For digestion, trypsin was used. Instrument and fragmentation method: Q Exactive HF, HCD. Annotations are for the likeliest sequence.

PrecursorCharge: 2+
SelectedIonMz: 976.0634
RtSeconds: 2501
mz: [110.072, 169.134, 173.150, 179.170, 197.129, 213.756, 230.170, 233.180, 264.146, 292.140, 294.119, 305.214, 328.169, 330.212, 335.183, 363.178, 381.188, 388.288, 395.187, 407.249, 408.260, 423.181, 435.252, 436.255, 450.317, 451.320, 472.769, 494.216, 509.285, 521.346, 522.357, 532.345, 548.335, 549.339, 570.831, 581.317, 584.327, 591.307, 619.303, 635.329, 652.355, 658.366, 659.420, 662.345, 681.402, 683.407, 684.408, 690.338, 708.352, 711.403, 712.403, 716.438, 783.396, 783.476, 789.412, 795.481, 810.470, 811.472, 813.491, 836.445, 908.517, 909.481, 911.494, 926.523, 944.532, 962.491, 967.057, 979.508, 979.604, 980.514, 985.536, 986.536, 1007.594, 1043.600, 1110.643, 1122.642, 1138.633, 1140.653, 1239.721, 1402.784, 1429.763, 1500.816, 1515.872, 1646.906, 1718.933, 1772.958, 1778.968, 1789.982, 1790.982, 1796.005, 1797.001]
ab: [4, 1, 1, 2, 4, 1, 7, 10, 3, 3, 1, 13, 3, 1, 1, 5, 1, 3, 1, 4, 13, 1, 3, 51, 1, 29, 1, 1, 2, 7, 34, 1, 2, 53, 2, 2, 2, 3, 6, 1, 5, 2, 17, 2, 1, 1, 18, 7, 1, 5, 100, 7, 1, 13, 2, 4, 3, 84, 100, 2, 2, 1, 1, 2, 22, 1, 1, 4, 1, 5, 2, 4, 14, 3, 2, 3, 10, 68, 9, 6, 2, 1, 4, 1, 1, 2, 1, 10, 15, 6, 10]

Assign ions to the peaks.
110.07 imm. H, 169.13 internal-VP-CO, 197.13 internal-VP, 292.14 internal-PGH, 305.21 tag ion, 328.17 internal-PVM, 363.18 internal-PGHA, 408.26 a1, 423.18 internal-MPGH, 436.26 b1, 451.32 y1, 472.77 y6(2+), 521.35 a2, 522.36 y2, 549.34 b2, 570.83 y8(2+), 619.30 internal-PVMPGH, 659.42 y3, 684.41 a3, 712.40 b3, 716.44 y4, 783.48 a4, 811.47 b4, 813.49 y5, 908.52 b5, 944.53 y6, 967.06 precursor-H2O(2+), 979.60 a6, 1007.59 b6, 1043.60 y7, 1110.64 a7, 1138.63 b7, 1140.65 y8, 1239.72 y9, 1402.78 y10, 1429.76 b10, 1500.82 b11, 1515.87 y11

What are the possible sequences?
(tmtpro)-MLYVPVMPGHAK(tmtpro) - 0.99

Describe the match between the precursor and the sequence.
Taking 976.0613 as the calculated m/z, the error equals +2.2 ppm.

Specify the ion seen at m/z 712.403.
mz=712.403; ion=b3; description=the first 3 residues (MLY), charge 1+

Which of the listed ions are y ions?
y1, y2, y3, y4, y5, y6, y7, y8, y9, y10 and y11.

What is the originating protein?
Ubiquitin-like modifier-activating enzyme 6 (UBA6, A0AVT1), residues 992 to 1003.